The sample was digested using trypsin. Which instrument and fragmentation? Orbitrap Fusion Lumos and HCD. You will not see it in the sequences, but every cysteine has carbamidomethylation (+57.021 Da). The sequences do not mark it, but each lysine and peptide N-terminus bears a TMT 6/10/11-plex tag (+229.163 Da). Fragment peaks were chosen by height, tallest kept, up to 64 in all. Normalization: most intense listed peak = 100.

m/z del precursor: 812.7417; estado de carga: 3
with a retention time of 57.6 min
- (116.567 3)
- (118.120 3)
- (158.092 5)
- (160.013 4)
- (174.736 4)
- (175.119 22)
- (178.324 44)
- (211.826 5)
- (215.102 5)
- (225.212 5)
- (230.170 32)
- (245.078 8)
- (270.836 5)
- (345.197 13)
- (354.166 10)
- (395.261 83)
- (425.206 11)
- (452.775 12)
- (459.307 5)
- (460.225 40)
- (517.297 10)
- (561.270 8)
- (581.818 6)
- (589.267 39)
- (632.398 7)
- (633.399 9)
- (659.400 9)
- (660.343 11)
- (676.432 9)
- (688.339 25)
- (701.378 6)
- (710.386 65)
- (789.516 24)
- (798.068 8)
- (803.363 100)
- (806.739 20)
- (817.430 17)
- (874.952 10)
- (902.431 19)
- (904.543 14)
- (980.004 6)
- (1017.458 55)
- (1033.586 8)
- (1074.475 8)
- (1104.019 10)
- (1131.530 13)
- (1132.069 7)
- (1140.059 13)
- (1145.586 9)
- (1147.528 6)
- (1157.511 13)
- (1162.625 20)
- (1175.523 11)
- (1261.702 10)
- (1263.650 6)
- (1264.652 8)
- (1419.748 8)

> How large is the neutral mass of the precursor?
Applying (m/z − 1.00728) × 3 yields 2435.203 Da.

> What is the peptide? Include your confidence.
DDEVDVDGTVEEDLGKSR 0.99

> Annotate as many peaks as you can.
803.363	b5
395.261	y5^2
710.386	y11^2
1017.458	b7
460.225	b2
589.267	b3
230.170	tag ion
688.339	b4
789.516	y5
175.119	y1
1162.625	y8
806.739	p-H2O^3
902.431	b6
817.430	y13^2
904.543	y6
345.197	b1
1157.511	b9-H2O
452.775	y6^2
1175.523	b9
660.343	a4
874.952	y14^2
1261.702	y9
517.297	y7^2
676.432	y4
659.400	y4-NH3
1033.586	y7
561.270	a3
1074.475	b8
245.078	internal DE
581.818	y8^2
701.378	y11-H2O^2
1147.528	a9
980.004	y16-H2O^2
215.102	internal VD
158.092	y1-NH3

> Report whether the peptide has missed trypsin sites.
1, on the C-terminal side of K16.

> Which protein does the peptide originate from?
Endoplasmin (HSP90B1, P14625), residues 22 to 39.

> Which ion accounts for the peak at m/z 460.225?
m/z 460.225, ion b2, the first 2 residues (DD), charge 1+.